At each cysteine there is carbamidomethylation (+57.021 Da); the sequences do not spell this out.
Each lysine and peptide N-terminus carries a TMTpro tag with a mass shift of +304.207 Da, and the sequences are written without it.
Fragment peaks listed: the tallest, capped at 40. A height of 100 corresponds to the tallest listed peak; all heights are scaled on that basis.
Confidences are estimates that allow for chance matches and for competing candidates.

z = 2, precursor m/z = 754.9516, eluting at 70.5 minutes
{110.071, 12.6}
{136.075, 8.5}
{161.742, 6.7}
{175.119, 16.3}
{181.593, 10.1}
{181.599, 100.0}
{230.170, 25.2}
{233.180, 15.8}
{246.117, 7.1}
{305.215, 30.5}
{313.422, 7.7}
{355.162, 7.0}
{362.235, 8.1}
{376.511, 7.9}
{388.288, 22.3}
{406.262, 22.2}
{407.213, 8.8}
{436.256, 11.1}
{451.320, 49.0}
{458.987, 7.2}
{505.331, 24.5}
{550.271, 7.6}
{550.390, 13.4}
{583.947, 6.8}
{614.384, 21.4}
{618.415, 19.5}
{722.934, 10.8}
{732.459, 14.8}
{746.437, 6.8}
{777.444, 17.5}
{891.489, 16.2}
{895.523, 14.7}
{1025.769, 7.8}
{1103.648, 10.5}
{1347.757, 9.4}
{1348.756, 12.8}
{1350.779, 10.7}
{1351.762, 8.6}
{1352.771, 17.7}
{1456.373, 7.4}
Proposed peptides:
1. TVLNYYK 99%
Modifications: only the fixed ones
Mass error: -0.6 ppm
Explained intensity: 40%
Precursor neutral mass: 1507.889 Da
Assignments:
{110.071, 12.6} none
{136.075, 8.5} imm. Y
{161.742, 6.7} none
{175.119, 16.3} none
{181.593, 10.1} none
{181.599, 100.0} none
{230.170, 25.2} none
{233.180, 15.8} none
{246.117, 7.1} none
{305.215, 30.5} whole tag
{313.422, 7.7} none
{355.162, 7.0} none
{362.235, 8.1} none
{376.511, 7.9} none
{388.288, 22.3} none
{406.262, 22.2} b(1)
{407.213, 8.8} none
{436.256, 11.1} none
{451.320, 49.0} y(1)
{458.987, 7.2} none
{505.331, 24.5} b(2)
{550.271, 7.6} none
{550.390, 13.4} none
{583.947, 6.8} none
{614.384, 21.4} y(2)
{618.415, 19.5} b(3)
{722.934, 10.8} none
{732.459, 14.8} b(4)
{746.437, 6.8} precursor-NH3(2+)
{777.444, 17.5} y(3)
{891.489, 16.2} y(4)
{895.523, 14.7} b(5)
{1025.769, 7.8} none
{1103.648, 10.5} y(6)
{1347.757, 9.4} none
{1348.756, 12.8} none
{1350.779, 10.7} none
{1351.762, 8.6} none
{1352.771, 17.7} none
{1456.373, 7.4} none

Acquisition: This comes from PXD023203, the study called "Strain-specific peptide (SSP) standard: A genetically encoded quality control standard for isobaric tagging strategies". The sample comes from Mus musculus. Conditions of this sample: material: liver; mixed channels: liver from 8 mouse strains (129S1/SvImJ, A/J, C57BL/6J, CAST/EiJ, NOD/ShiLtJ, NZO/HlLtJ, PWK/PhJ, WSB/EiJ). For digestion, trypsin was used. Tandem mass spectra were obtained on Orbitrap Eclipse by means of HCD fragmentation.